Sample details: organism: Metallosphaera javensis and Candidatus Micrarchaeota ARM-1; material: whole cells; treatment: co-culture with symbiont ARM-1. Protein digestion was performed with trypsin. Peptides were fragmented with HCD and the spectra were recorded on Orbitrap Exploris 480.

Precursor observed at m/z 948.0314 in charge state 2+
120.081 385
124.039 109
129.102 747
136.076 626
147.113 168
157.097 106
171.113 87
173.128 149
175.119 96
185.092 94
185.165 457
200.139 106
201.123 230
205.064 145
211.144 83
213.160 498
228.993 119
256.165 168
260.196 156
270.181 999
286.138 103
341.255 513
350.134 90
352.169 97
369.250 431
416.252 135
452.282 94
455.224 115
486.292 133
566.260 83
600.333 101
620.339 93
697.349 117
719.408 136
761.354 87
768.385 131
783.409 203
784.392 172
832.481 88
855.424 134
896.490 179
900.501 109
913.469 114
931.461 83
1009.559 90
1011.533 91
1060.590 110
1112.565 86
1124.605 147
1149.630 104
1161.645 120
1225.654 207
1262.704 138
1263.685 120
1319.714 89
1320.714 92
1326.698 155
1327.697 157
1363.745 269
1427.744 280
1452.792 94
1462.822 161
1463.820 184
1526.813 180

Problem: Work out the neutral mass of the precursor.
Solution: 1894.048 Da, the result of (m/z minus 1.00728) times 2.

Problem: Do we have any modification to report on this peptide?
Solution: Yes, it bears oxidation on M13.

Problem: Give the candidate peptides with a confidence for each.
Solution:
1. VLGVVTTTDLLYM(ox)AAALK, probability 99%

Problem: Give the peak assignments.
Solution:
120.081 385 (none)
124.039 109 (none)
129.102 747 (y1-18)
136.076 626 (Y immonium)
147.113 168 (y1)
157.097 106 (internal-GV)
171.113 87 (internal-LG)
173.128 149 (internal-VT-28)
175.119 96 (none)
185.092 94 (none)
185.165 457 (a2)
200.139 106 (none)
201.123 230 (internal-VT)
205.064 145 (none)
211.144 83 (none)
213.160 498 (b2)
228.993 119 (none)
256.165 168 (internal-GVV)
260.196 156 (y2)
270.181 999 (b3)
286.138 103 (none)
341.255 513 (a4)
350.134 90 (none)
352.169 97 (none)
369.250 431 (b4)
416.252 135 (none)
452.282 94 (none)
455.224 115 (none)
486.292 133 (none)
566.260 83 (none)
600.333 101 (none)
620.339 93 (y6)
697.349 117 (none)
719.408 136 (y7-64)
761.354 87 (none)
768.385 131 (none)
783.409 203 (y7)
784.392 172 (none)
832.481 88 (none)
855.424 134 (none)
896.490 179 (y8)
900.501 109 (none)
913.469 114 (none)
931.461 83 (none)
1009.559 90 (none)
1011.533 91 (none)
1060.590 110 (none)
1112.565 86 (none)
1124.605 147 (y10)
1149.630 104 (none)
1161.645 120 (y11-64)
1225.654 207 (y11)
1262.704 138 (y12-64)
1263.685 120 (none)
1319.714 89 (none)
1320.714 92 (none)
1326.698 155 (y12)
1327.697 157 (y12 13C)
1363.745 269 (y13-64)
1427.744 280 (y13)
1452.792 94 (none)
1462.822 161 (y14-64)
1463.820 184 (y14-64 13C)
1526.813 180 (y14)

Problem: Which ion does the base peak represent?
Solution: The m/z 270.181 peak is b3, meaning the first 3 residues (VLG), charge 1+.

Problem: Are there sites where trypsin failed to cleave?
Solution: No missed sites.